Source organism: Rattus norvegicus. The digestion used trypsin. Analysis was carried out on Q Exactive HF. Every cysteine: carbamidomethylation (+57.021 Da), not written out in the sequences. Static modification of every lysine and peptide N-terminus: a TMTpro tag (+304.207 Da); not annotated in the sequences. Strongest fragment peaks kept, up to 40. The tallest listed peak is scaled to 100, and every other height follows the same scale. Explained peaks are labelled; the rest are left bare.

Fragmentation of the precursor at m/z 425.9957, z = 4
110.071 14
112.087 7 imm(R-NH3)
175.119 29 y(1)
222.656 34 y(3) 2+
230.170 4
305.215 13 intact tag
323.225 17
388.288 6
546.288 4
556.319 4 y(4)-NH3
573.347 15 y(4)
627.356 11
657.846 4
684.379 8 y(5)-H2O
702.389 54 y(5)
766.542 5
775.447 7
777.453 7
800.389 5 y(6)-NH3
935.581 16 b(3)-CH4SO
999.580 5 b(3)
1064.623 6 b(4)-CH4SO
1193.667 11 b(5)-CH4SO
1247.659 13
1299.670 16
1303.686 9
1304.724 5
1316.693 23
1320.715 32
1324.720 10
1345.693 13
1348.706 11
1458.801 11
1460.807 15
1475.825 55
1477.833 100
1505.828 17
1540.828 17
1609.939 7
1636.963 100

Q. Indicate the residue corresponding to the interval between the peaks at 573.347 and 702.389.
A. Between the peaks lies a gap of 129.042, matching glutamate (E), for which the residue mass is 129.043.

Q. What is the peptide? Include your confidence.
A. M[+15.9949]KDEELRR
ID confidence: near certain, 99%

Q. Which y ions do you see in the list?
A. y1, y3, y4 and y5.